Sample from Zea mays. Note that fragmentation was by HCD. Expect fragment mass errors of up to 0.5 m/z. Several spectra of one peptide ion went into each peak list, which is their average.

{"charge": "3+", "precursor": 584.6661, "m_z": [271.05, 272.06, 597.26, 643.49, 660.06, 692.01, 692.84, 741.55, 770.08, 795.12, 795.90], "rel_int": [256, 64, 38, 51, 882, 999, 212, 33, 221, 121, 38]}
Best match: VNGVPIELLRPEM(ox)LR (90%)
PTMs: oxidation on M13 | Molecular formula: C77H134N22O22S | Intensity explained: 52% | Bonds covered: 3 of 14 | Residues the ladder does not order: V1-N2, P5-R15
Peaks accounted for: {"y(11)(2+)": 692.01, "y(12)(2+)": 741.55, "y(13)(2+)": 770.08, "b(3)": 271.05}